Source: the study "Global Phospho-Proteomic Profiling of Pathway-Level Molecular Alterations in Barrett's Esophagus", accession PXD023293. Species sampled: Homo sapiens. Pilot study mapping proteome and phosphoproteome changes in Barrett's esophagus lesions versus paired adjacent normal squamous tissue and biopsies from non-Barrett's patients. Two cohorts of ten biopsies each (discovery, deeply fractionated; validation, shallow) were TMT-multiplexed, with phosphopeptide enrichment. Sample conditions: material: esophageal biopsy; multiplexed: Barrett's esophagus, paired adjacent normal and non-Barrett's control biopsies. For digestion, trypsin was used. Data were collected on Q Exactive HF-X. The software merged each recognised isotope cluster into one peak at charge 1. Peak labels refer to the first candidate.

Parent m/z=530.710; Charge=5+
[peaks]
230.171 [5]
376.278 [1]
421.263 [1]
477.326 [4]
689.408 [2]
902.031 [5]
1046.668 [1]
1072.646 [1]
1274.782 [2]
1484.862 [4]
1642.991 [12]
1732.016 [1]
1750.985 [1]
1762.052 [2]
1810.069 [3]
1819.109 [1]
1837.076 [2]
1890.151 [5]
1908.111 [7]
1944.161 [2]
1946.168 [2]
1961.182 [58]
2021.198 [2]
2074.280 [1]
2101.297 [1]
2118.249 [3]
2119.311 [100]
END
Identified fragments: 376.278 -> y1 +K[+229.1629] | 1837.076 -> y10 | 1908.111 -> y11 +A | 2021.198 -> y12 +L | 2118.249 -> y13 +P | 1732.016 -> y9-H2O | 230.171 -> intact tag
Best match: [+229.1629]-SSQPLASK[+229.1629]QEK[+229.1629]DGTEK[+229.1629]
Match confidence: strong
Alternatives: none
Formula: C103[13C]16H201N25[15N]4O37
Monoisotopic mass: 2648.5156 Da
Matched intensity: 9%
Cleavages seen: 5 of 15
Protein match: High mobility group protein HMG-I/HMG-Y (HMGA1, P17096)
Species: Homo sapiens
Precursor neutral mass: 2648.514 Da
Order not fixed by the main ion series: S1-Q3, S7-E15